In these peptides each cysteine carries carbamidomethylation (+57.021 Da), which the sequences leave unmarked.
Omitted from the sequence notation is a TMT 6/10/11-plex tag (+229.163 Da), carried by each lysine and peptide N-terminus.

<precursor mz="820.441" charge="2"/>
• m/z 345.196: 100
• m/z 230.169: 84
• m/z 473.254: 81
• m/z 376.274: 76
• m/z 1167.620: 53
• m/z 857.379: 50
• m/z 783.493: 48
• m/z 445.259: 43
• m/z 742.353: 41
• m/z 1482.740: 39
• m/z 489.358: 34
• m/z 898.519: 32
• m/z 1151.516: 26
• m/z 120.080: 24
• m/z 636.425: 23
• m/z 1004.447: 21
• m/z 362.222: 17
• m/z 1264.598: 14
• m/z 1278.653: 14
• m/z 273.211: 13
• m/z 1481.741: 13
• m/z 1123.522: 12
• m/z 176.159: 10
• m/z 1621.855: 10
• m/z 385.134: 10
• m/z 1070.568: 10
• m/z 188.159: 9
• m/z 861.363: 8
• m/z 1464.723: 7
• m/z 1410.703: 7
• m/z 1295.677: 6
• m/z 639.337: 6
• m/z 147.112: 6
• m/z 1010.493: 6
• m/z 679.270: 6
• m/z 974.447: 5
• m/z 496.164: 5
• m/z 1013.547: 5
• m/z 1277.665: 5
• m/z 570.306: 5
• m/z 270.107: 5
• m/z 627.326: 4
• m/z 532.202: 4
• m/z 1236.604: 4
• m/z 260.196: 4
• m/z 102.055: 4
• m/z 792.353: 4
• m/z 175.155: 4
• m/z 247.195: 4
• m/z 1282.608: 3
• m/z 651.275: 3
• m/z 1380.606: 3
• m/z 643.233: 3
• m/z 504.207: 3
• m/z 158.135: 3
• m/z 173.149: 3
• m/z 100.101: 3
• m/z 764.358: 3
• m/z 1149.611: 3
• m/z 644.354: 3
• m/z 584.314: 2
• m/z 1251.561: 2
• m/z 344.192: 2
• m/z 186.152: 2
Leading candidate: DQPGDDFFIK
Confidence: 0.99
Lower-ranked matches: none
Chemical formula: C70[13C]8H116N14[15N]2O22; Intensity explained: 80%; Backbone bonds with an ion: 9 of 9; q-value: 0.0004; Protein match: Tight junction protein ZO-1 (NEMVEDRAFT_v1g242549, A7S398); Observed mass: 1638.867 Da; Residues the ladder does not order: none
What each peak is:
345.196 → b1
230.169 → tag ion
473.254 → b2
376.274 → y1
1167.620 → y8
857.379 → b6
783.493 → y4
445.259 → a2
742.353 → b5
489.358 → y2
898.519 → y5
1151.516 → b8
120.080 → Imm-F
636.425 → y3
1004.447 → b7
1264.598 → b9
1278.653 → y9-NH3
1123.522 → a8
385.134 → internal-PGDD
1070.568 → y7
1295.677 → y9
639.337 → y9-H2O++
679.270 → internal-PGDDFF
1013.547 → y6
1277.665 → y9-H2O
570.306 → b3
270.107 → internal-PGD
627.326 → b4
532.202 → internal-PGDDF
1236.604 → a9
1149.611 → y8-H2O
584.314 → y8++

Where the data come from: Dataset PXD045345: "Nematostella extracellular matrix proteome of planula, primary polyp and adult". Origin (species): Nematostella vectensis. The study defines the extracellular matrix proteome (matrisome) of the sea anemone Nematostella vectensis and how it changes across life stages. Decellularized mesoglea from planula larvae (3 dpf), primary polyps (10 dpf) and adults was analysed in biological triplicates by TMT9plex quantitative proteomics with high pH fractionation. Conditions of this sample: material: decellularized mesoglea (extracellular matrix). Digestion of the proteins employed trypsin. What were the spectra measured on? Q Exactive.